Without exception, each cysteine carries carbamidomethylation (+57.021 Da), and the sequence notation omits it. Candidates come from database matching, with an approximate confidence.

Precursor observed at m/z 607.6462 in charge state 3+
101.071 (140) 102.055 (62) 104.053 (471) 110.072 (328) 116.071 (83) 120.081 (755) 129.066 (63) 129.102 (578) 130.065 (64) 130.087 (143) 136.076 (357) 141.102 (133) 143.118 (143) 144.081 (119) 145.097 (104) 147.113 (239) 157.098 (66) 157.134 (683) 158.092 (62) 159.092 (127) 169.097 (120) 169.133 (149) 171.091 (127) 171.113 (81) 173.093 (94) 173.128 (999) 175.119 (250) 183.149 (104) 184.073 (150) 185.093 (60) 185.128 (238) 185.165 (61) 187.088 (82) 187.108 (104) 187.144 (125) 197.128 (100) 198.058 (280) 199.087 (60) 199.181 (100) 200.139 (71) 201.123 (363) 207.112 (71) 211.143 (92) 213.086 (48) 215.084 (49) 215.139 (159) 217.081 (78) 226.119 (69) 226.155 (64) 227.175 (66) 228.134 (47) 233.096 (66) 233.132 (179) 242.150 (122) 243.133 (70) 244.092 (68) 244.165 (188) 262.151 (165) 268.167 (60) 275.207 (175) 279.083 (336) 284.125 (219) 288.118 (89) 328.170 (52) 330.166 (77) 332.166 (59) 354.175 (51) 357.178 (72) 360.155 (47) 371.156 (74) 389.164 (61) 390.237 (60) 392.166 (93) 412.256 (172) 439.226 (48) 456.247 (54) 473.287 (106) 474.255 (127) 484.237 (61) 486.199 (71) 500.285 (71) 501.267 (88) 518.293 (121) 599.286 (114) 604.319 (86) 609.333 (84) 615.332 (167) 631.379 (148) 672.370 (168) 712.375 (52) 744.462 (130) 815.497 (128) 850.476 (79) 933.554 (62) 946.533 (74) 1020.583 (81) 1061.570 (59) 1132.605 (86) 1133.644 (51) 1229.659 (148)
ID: SLMM[Oxidation]LPADMALIQDKK
Assignment confidence: fairly high
Close rivals: SLM[Oxidation]MLPADMALIQDKK [very low]
Molecular formula: C78H137N19O24S3
Theoretical neutral mass: 1819.9246 Da
Cleavages seen: 13 of 15
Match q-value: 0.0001
Organism: Neurospora crassa
Precursor neutral mass: 1819.917 Da
What each peak is (top candidate): 101.071: Imm-Q | 104.053: Imm-M | 129.102: y1-H2O+ | 130.087: y1-NH3+ | 147.113: y1+ | 173.128: a2+ | 187.108: y3-NH3++ | 201.123: b2+ | 275.207: y2+ | 284.125: int PAD | 332.166: b3+ | 357.178: int IQD | 390.237: y3+ | 392.166: int LMM[Oxidation] | 486.199: int PADMA | 500.285: y4-H2O+ | 501.267: y4-NH3+ | 518.293: y4+ | 599.286: int PADMAL | 615.332: y11++ | 631.379: y5+ | 744.462: y6+ | 815.497: y7+ | 946.533: y8+ | 1061.570: y9+ | 1132.605: y10+ | 1229.659: y11+

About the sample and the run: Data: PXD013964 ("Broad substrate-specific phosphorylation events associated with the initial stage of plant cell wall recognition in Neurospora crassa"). Biological source: Neurospora crassa. Proteins were cut into peptides with trypsin. Mass spectrometer: Q Exactive.